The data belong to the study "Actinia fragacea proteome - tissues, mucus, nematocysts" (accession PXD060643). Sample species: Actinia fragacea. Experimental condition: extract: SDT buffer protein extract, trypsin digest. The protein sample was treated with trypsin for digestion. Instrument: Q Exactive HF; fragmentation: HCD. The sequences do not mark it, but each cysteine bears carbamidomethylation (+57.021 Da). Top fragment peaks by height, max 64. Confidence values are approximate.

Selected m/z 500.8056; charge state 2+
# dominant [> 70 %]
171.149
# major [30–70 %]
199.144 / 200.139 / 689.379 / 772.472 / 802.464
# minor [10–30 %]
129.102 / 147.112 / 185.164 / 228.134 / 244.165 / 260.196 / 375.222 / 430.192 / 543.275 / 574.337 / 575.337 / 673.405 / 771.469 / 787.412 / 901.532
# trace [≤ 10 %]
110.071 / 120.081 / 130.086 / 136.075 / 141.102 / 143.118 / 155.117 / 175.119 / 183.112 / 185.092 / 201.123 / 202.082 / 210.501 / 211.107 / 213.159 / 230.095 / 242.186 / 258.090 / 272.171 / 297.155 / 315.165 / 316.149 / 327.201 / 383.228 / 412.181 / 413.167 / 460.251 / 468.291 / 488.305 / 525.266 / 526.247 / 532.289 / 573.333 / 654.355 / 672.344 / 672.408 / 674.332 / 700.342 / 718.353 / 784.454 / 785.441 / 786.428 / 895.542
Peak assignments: 147.11 -> y1 +K; 260.20 -> y2 +I; 375.22 -> y3 +D; 488.31 -> y4 +L; 575.34 -> y5 +S; 689.38 -> y6 +N; 802.46 -> y7 +L; 901.53 -> y8 +V; 199.14 -> b2 +VV; 129.10 -> y1-H2O; 130.09 -> y1-NH3; 242.19 -> y2-H2O; 784.45 -> y7-H2O; 785.44 -> y7-NH3; 171.15 -> a2; 183.11 -> int SL-H2O; 185.16 -> int VL-CO; 200.14 -> int LN-CO; 201.12 -> int SL; 202.08 -> int NS; 213.16 -> int VL; 228.13 -> int LN; 297.16 -> int LNS-H2O; 315.17 -> int LNS; 316.15 -> int SLD; 327.20 -> int VLN; 430.19 -> int NSLD
Top hit: VVLNSLDIK
Match probability: 99%
Could also be: none in contention
Mass error: +0.2 ppm
Intensity explained: 66%
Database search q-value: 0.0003
Protein: Aminopeptidase (LOC116307796, A0A6P8J852)
Precursor neutral mass: 999.597 Da
Order not fixed by the main ion series: none